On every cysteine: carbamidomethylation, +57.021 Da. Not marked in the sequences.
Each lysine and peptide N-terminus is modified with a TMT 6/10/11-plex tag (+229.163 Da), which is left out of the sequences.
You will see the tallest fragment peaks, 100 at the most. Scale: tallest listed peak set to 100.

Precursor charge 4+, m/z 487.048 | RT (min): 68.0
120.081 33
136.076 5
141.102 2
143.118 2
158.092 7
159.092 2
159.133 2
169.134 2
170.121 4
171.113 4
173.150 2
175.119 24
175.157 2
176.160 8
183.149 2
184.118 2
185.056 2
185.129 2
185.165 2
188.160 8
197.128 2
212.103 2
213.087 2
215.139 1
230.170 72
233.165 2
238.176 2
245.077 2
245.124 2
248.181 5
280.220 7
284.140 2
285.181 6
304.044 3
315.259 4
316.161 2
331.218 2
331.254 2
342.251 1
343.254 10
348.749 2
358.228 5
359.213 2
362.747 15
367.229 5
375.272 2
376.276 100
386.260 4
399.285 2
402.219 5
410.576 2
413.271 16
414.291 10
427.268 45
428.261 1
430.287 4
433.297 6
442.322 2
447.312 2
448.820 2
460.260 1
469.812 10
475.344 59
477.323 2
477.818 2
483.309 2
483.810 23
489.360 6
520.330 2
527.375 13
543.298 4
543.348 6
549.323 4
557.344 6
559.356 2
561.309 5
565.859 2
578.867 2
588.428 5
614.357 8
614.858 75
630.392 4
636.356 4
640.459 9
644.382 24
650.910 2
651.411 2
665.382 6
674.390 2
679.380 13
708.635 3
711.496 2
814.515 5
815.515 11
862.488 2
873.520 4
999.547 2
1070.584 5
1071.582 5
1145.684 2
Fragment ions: {"y1 +K": 376.276, "y2 +V": 475.344, "y2++": 238.176, "y3 +L": 588.428, "b1 +H": 367.229, "b1++": 184.118, "b2++ +K": 362.747, "b3++ +E": 427.268, "b3+++": 285.181, "b4++ +L": 483.810, "b5++ +F": 557.344, "b6++ +D": 614.858, "b7++ +E": 679.380, "internal DE": 245.077, "imm. F": 120.081, "intact tag": 230.170}
Suggested sequence: HKELFDELVK - 0.99
Mods: only the fixed ones | Molecular formula: C82[13C]12H152N17[15N]3O23 | Share of listed intensity explained: 56% | Bond coverage: 9 of 9 | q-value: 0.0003 | Protein's organism: Mus musculus | Neutral mass: 1944.163 Da | Residues whose order the peaks leave open: none

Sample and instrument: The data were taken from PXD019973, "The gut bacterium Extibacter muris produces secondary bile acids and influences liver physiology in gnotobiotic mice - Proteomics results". The sample was prepared from Mus musculus. Mice were colonized from birth with the minimal microbiota Oligo-MM with or without Extibacter muris and fed a low-fat or high-fat diet for eight weeks. Liver proteomes were measured by TMT-labelled untargeted proteomics to assess the effect of E. muris colonization. Sample conditions: material: liver. The digestion used trypsin. Mass spectrometer used: Q Exactive HF.